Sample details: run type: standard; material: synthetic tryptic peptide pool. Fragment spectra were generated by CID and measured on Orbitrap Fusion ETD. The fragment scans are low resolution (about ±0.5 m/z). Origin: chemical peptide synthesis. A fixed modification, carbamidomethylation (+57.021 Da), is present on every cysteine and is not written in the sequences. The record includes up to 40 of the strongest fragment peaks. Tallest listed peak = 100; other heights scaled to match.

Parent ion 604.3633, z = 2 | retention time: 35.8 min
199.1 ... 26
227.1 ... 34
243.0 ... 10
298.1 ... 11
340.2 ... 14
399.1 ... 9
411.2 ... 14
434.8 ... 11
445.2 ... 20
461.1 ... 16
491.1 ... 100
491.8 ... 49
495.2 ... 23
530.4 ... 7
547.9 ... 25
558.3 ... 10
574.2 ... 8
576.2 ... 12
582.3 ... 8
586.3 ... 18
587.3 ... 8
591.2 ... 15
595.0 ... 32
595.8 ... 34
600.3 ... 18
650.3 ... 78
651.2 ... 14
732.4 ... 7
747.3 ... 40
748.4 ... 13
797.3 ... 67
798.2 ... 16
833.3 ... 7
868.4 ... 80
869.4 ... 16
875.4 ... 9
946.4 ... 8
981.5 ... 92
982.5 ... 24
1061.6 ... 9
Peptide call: IIIAFPRSYK
Estimated probability: 99%
Elemental formula: C59H94N14O13
Precursor error: -0.4 ppm
Matched intensity: 67%
Precursor neutral mass: 1206.712 Da
Residues the ladder does not order: P6-Y9
Matched peaks:
| m/z | ion |
|---|---|
| 650.3 | y5 |
| 797.3 | y6 |
| 399.1 | y6^2 |
| 868.4 | y7 |
| 434.8 | y7^2 |
| 981.5 | y8 |
| 491.1 | y8^2 |
| 547.9 | y9^2 |
| 227.1 | b2 |
| 340.2 | b3 |
| 411.2 | b4 |
| 558.3 | b5 |
| 1061.6 | b9 |
| 199.1 | a2 |
| 530.4 | a5 |
| 595.0 | p-H2O^2 |
| 651.2 | y5 13C |
| 798.2 | y6 13C |
| 869.4 | y7 13C |
| 982.5 | y8 13C |